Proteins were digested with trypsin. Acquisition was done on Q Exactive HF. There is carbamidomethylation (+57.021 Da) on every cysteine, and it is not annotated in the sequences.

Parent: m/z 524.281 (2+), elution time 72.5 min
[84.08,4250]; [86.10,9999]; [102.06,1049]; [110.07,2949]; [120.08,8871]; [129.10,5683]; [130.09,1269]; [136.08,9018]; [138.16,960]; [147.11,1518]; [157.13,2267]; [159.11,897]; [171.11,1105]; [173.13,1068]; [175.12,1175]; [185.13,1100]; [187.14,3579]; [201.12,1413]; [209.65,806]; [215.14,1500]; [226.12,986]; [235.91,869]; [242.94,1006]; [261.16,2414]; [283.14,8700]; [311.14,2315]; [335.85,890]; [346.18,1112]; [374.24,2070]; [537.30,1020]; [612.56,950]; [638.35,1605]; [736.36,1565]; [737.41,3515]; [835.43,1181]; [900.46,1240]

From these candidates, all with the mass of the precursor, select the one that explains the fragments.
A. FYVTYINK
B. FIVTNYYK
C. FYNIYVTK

Answer: A
Matched b and y ion counts: 7 for A, 2 for B and 3 for C.

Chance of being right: 0.99
Assigned peaks: 84.08 = immonium K-NH3, 86.10 = immonium L/I, 120.08 = immonium F, 129.10 = y1-H2O, 130.09 = y1-NH3, 136.08 = immonium Y, 147.11 = y1, 173.13 = int(VT-CO), 201.12 = int(VT), 261.16 = y2, 283.14 = a2, 311.14 = b2, 374.24 = y3, 537.30 = y4, 638.35 = y5, 737.41 = y6